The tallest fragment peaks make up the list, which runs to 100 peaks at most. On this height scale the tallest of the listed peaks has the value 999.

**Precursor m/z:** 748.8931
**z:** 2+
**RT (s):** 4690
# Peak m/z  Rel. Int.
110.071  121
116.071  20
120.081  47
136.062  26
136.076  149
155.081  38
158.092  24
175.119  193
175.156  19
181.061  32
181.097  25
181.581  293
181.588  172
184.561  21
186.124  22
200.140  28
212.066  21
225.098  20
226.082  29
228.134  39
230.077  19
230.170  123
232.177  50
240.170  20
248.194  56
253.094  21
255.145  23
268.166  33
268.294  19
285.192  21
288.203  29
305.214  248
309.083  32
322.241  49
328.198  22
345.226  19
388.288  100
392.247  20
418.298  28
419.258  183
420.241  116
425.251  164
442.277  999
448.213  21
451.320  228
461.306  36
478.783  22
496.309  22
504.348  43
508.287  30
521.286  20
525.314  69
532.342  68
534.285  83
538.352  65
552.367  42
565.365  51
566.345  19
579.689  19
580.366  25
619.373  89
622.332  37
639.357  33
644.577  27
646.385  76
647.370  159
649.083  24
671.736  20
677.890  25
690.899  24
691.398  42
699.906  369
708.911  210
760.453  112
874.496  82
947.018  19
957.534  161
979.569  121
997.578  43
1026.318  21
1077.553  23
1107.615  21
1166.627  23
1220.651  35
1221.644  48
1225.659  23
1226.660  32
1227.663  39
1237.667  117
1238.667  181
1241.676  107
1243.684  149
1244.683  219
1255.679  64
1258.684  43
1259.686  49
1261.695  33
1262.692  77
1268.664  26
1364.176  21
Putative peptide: [+304.2071]-DNLLNT[+79.9663]PGIR
Estimated probability: 0.99
Next best: none
Share of listed intensity explained: 42% | Bond coverage: 9 of 9 | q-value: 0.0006 | Source protein: Uncharacterized protein (PF3D7_0924400, Q8I2R3) | Location: 644-653 | Taxon: Plasmodium falciparum | Observed mass: 1495.772 Da | Stretches of unproven order: none
Ion assignments:
y4: 442.28
precursor-H3PO4++: 699.91
cleaved tag: 305.21
y1: 175.12
y4-NH3: 425.25
b6-H3PO4: 957.53
b3: 647.37
y9-H3PO4: 979.57
b1: 420.24
b4: 760.45
a3: 619.37
b2: 534.29
b5: 874.50
y5-H3PO4: 525.31
internal-PGI: 268.17
y6-H3PO4: 639.36
y2: 288.20
y1-NH3: 158.09
y9: 1077.55
y3-NH3: 328.20
a1: 392.25
y3: 345.23

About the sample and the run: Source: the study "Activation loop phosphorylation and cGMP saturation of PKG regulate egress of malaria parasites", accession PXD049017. Sample source (organism): Plasmodium falciparum 3D7. Sample details: strain: 3D7; material: schizonts; treatment: compound 2 for 2 h then washout for 15 min; extract: phosphopeptides (SMOAC TiO2 and Fe-NTA), high pH reversed-phase fraction; tmt mix: PKG-GFP control, pkg T695A and pkg T695E lines (rapamycin treated), 3 biological x 2 technical replicates; fraction: 4. Digest: trypsin. Spectra were recorded on Orbitrap Eclipse using HCD fragmentation.